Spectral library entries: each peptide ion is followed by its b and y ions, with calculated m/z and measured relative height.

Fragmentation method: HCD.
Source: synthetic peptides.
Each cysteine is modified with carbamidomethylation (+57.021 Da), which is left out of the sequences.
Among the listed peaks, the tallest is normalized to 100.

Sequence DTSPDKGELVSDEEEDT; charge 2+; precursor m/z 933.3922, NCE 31
1042.505 / 100 = b(10) | 217.082 / 66 = b(2) | 943.437 / 65 = b(9) | 830.353 / 55 = b(8) | 235.092 / 48 = y(2) | 1244.564 / 48 = b(12)
120.066 / 31 = y(1) | 1373.607 / 22 = b(13) | 1129.537 / 18 = b(11) | 364.135 / 18 = y(3) | 1502.649 / 18 = b(14) | 304.114 / 16 = b(3)
644.289 / 13 = b(6) | 493.178 / 11 = y(4) | 1562.670 / 11 = y(14) | 701.310 / 10 = b(7) | 824.279 / 9 = y(7) | 781.839 / 9 = y(14)(2+)
687.307 / 8 = b(13)(2+) | 521.756 / 8 = b(10)(2+) | 516.194 / 7 = b(5)

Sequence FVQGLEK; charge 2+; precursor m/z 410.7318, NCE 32
147.113 / 100 = y(1) | 574.320 / 61 = y(5) | 673.388 / 53 = y(6) | 446.261 / 41 = y(4) | 247.144 / 20 = b(2)

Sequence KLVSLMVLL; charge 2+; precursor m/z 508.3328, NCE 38
672.411 / 100 = b(6) | 132.102 / 69 = y(1) | 771.480 / 57 = b(7) | 245.186 / 57 = y(2) | 541.371 / 47 = b(5) | 341.255 / 21 = b(3)
428.287 / 9 = b(4) | 242.186 / 6 = b(2) | 884.564 / 5 = b(8)

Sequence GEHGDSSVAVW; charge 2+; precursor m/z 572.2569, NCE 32
840.348 / 100 = b(9) | 205.097 / 76 = y(1) | 939.417 / 35 = b(10) | 769.311 / 34 = b(8) | 304.166 / 20 = y(2) | 670.243 / 17 = b(7)
324.130 / 8 = b(3) | 583.211 / 7 = b(6) | 496.179 / 7 = b(5) | 381.152 / 4 = b(4) | 420.678 / 3 = b(9)(2+)

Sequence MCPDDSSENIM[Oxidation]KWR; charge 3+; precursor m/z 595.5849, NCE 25
747.338 / 100 = y(12)(2+) | 292.078 / 20 = b(2) | 827.353 / 5 = y(13)(2+) | 641.298 / 4 = y(10)(2+) | 698.812 / 3 = y(11)(2+) | 583.785 / 2 = y(9)(2+)
361.198 / 1 = y(2) | 636.329 / 1 = y(4) | 175.119 / 1 = y(1) | 863.456 / 1 = y(6) | 489.293 / 1 = y(3) | 432.231 / 1 = y(6)(2+)
1166.562 / 1 = y(9) | 1079.530 / 1 = y(8) | 540.269 / 1 = y(8)(2+) | 992.498 / 1 = y(7) | 1281.589 / 1 = y(10) | 749.413 / 1 = y(5)
1396.616 / 1 = y(11) | 619.185 / 1 = b(5) | 496.753 / 1 = y(7)(2+) | 389.131 / 1 = b(3) | 375.210 / 1 = y(5)(2+)

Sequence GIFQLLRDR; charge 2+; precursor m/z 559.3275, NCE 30
559.324 / 100 = b(5) | 559.331 / 100 = y(4) | 175.119 / 7 = y(1) | 943.536 / 7 = b(8) | 474.275 / 3 = y(7)(2+) | 171.113 / 1 = b(2)
318.181 / 1 = b(3) | 400.741 / 1 = y(6)(2+) | 446.240 / 1 = b(4) | 446.247 / 1 = y(3) | 290.146 / 1 = y(2) | 828.509 / 1 = b(7)
672.408 / 1 = b(6) | 672.415 / 1 = y(5) | 800.474 / 1 = y(6) | 530.817 / 1 = y(8)(2+)

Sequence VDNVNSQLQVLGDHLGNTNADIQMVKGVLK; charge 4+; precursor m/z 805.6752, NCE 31
329.146 / 100 = b(3) | 1005.525 / 53 = y(19)(2+) | 1062.068 / 46 = y(20)(2+) | 1111.602 / 42 = y(21)(2+) | 215.103 / 40 = b(2) | 902.549 / 30 = y(8)
416.287 / 29 = y(4) | 544.382 / 27 = y(5) | 147.113 / 26 = y(1) | 1232.173 / 25 = y(23)(2+) | 794.430 / 21 = y(15)(2+) | 1175.631 / 20 = y(22)(2+)
1130.660 / 20 = y(10) | 260.197 / 20 = y(2) | 774.491 / 19 = y(7) | 919.501 / 18 = y(17)(2+) | 643.450 / 16 = y(6) | 451.778 / 13 = y(8)(2+)
821.784 / 13 = y(23)(3+) | 931.496 / 13 = y(26)(3+) | 893.481 / 12 = y(25)(3+) | 508.320 / 12 = y(9)(2+) | 1015.633 / 11 = y(9) | 870.432 / 10 = b(8)
850.972 / 9 = y(16)(2+) | 1339.718 / 9 = y(25)(2+) | 428.214 / 8 = b(4)

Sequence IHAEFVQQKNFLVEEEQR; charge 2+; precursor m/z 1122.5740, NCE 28
997.503 / 100 = y(16)(2+) | 697.367 / 49 = b(6) | 1163.569 / 45 = y(9) | 1066.032 / 37 = y(17)(2+) | 598.298 / 34 = b(5) | 1291.664 / 33 = y(10)
953.484 / 31 = b(8) | 1419.723 / 28 = y(11) | 451.230 / 28 = b(4) | 825.425 / 28 = b(7) | 789.374 / 26 = y(6) | 1081.579 / 25 = b(9)
303.178 / 25 = y(2) | 322.187 / 24 = b(3) | 690.305 / 24 = y(5) | 1049.526 / 23 = y(8) | 251.150 / 21 = b(2) | 432.220 / 20 = y(3)
1547.781 / 18 = y(12) | 902.458 / 16 = y(7) | 961.984 / 11 = y(15)(2+) | 1646.850 / 11 = y(13) | 1455.774 / 9 = b(12) | 561.263 / 8 = y(4)
1554.843 / 8 = b(13) | 175.119 / 7 = y(1) | 897.463 / 6 = y(14)(2+)

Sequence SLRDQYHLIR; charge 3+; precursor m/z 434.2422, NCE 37
401.287 / 100 = y(3) | 175.119 / 73 = y(1) | 600.310 / 54 = b(5) | 538.346 / 51 = y(4) | 472.251 / 41 = b(4) | 288.203 / 41 = y(2)
763.373 / 31 = b(6) | 269.677 / 29 = y(4)(2+) | 357.224 / 11 = b(3) | 201.123 / 10 = b(2) | 701.409 / 8 = y(5) | 550.802 / 5 = y(8)(2+)
450.720 / 5 = b(7)(2+) | 607.344 / 5 = y(9)(2+) | 829.468 / 4 = y(6) | 351.208 / 3 = y(5)(2+) | 900.432 / 3 = b(7)

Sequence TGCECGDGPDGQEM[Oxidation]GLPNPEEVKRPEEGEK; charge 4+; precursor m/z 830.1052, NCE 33
819.410 / 100 = y(14)(2+) | 713.862 / 50 = y(12)(2+) | 904.463 / 14 = y(16)(2+) | 319.107 / 12 = b(3) | 780.229 / 12 = b(7) | 448.150 / 12 = b(4)
770.884 / 10 = y(13)(2+) | 1426.717 / 9 = y(12) | 688.315 / 8 = y(6) | 608.180 / 7 = b(5) | 333.177 / 6 = y(3) | 977.981 / 6 = y(17)(2+)
844.416 / 6 = y(7) | 837.250 / 6 = b(8) | 1042.502 / 5 = y(18)(2+) | 462.219 / 4 = y(4) | 875.952 / 4 = y(15)(2+) | 1049.330 / 4 = b(10)
546.609 / 4 = y(14)(3+) | 147.113 / 4 = y(1) | 1071.579 / 3 = y(9) | 665.202 / 3 = b(6) | 972.511 / 3 = y(8) | 1200.622 / 3 = y(10)
1637.813 / 3 = y(14) | 1234.410 / 3 = b(12) | 159.076 / 3 = b(2) | 600.815 / 3 = y(10)(2+) | 665.336 / 2 = y(11)(2+) | 1106.351 / 2 = b(11)
846.731 / 2 = y(23)(3+) | 827.724 / 2 = y(22)(3+) | 536.293 / 1 = y(9)(2+) | 1363.453 / 1 = b(13) | 1540.760 / 1 = y(13) | 1329.664 / 1 = y(11)
476.244 / 1 = y(12)(3+) | 486.759 / 1 = y(8)(2+) | 276.155 / 1 = y(2)